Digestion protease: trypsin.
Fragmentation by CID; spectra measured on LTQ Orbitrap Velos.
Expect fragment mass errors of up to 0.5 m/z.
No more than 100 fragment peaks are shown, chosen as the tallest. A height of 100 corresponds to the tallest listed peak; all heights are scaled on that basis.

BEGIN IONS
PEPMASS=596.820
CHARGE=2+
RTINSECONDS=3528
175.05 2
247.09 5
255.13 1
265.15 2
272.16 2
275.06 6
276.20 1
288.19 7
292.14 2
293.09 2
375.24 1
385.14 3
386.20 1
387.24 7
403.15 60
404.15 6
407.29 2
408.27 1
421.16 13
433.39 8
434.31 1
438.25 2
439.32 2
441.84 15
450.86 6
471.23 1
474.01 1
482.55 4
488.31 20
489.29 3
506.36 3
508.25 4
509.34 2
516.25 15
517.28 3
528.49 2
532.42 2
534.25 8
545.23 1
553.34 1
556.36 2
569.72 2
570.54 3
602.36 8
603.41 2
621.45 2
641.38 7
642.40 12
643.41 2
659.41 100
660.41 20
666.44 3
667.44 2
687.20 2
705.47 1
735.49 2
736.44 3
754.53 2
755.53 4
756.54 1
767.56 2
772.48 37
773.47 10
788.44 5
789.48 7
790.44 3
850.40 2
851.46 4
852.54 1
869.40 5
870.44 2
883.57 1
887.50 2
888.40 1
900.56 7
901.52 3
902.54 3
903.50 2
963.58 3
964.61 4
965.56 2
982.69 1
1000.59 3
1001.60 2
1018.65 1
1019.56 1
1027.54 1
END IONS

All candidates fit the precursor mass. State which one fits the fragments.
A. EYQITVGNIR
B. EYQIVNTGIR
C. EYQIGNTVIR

Result: C, EYQIGNTVIR. Matched fragment ions of the b and y series: 11 for A, 11 for B and 15 for C.

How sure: 99%
Assignments:
175.05: y1
288.19: y2
387.24: y3
488.31: y4
602.36: y5
659.41: y6
772.48: y7
900.56: y8
450.86: y8(2+)
532.42: y9(2+)
421.16: b3
534.25: b4
641.38: y6-H2O
642.40: y6-NH3
755.53: y7-NH3
441.84: y8-H2O(2+)
275.06: b2-H2O
403.15: b3-H2O
516.25: b4-H2O
788.44: b7-H2O
1000.59: b9-H2O
265.15: a2
489.29: y4 iso1
603.41: y5 iso1
643.41: y6-NH3 iso1
660.41: y6 iso1
756.54: y7-NH3 iso1
773.47: y7 iso1
901.52: y8 iso1